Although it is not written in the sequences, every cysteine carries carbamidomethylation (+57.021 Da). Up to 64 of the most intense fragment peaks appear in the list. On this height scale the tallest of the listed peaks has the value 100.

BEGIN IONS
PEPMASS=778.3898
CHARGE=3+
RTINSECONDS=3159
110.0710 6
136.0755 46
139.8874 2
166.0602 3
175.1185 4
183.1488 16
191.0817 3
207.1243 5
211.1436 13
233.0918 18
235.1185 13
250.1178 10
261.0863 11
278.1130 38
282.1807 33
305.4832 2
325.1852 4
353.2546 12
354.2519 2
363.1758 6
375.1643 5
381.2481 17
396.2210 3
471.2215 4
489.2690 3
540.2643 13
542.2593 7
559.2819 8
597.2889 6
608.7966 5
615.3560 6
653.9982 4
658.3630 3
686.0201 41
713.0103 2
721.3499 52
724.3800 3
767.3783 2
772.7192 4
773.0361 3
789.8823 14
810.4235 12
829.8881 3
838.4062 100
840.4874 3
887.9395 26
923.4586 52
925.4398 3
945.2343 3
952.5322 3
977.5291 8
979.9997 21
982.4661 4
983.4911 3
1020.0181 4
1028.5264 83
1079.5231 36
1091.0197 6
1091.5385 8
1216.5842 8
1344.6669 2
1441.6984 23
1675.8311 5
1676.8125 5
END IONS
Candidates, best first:
  YNPLAVPHPQHPGDFGNFAVR (0.99)
Chemical formula: C108H153N31O28; Calculated mass: 2332.1501 Da; Error: -1.1 ppm; Intensity explained: 88%; Bond coverage: 13 of 20; Precursor neutral mass: 2332.148 Da
Peak labels: 110.07 (immonium H), 136.08 (immonium Y), 175.12 (y1), 183.15 (internal PL-CO), 207.12 (internal PH-CO), 211.14 (internal PL), 235.12 (internal PH), 250.12 (a2), 261.09 (b2-NH3), 278.11 (b2), 282.18 (internal PLA), 325.19 (internal NPL), 363.18 (internal HPQ), 375.16 (b3), 381.25 (internal PLAV), 396.22 (internal NPLA), 471.22 (b4-NH3), 540.26 (y10++), 542.26 (b5-NH3), 559.28 (b5), 597.29 (internal PHPQH), 608.80 (y11++), 615.36 (internal PLAVPH), 658.36 (b6), 686.02 (y19+++), 721.35 (y13++), 772.72 (precursor-NH3+++), 789.88 (y14++), 810.42 (y7), 829.89 (y15-NH3++), 838.41 (y15++), 887.94 (y16++), 923.46 (y17++), 925.44 (y8), 980.00 (y18++), 982.47 (y9), 1020.02 (y19-NH3++), 1028.53 (y19++), 1079.52 (y10), 1216.58 (y11), 1441.70 (y13)

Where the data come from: The origin of the sample is Homo sapiens. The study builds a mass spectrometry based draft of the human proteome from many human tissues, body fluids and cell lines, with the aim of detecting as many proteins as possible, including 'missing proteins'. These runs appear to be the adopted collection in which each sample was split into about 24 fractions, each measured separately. Fragment ions were generated by HCD.